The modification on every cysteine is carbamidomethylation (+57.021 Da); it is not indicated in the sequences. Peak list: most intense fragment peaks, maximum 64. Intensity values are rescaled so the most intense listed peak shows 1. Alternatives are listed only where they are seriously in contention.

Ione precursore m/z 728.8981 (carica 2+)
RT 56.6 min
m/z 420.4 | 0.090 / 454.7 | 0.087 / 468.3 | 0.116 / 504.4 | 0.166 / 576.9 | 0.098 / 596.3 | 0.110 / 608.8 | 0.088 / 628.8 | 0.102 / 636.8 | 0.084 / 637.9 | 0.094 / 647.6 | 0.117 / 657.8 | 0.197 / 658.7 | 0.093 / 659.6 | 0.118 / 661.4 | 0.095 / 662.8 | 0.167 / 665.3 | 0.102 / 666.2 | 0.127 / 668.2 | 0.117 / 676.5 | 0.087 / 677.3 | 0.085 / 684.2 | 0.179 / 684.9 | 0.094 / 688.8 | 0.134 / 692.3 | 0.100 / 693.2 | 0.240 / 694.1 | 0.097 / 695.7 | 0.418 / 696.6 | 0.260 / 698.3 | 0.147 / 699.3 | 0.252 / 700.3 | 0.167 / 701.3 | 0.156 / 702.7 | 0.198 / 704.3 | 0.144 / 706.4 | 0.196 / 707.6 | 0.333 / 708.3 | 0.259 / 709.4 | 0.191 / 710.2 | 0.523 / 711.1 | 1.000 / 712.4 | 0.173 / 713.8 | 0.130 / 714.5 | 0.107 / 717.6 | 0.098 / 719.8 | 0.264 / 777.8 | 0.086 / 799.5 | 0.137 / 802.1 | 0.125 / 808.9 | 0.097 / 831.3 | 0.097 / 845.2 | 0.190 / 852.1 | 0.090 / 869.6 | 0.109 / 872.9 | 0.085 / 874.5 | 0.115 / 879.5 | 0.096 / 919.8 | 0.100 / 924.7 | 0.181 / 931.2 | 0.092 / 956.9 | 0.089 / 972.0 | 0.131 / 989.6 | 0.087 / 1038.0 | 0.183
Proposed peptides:
- (fo)-NVLIVEDIIDTGK	25%
- AITSLKYM(ox)LLCK	10%
Annotated peaks for the leading candidate: 420.4 y4, 468.3 b4, 924.7 b8, 989.6 y9

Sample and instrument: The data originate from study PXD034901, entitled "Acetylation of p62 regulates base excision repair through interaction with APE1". organism=Homo sapiens. The study examines how acetylation of the autophagy adaptor p62 supports base excision repair through interaction with APE1. Proteins interacting with Flag-tagged acetylation-mimic p62 (K264Q) were purified from human cells and identified by LC-MS/MS. Experimental condition: material: cells; genotype: Flag-p62 K264Q (acetylation-mimic) expression; treatment: pull-down bait Flag-p62-K264Q; extract: Flag-M2 affinity purification. Enzyme used for proteolysis: trypsin. Run on LTQ Orbitrap Elite, fragmented with CID. Fragments were measured at unit resolution, so match them within 0.5 m/z.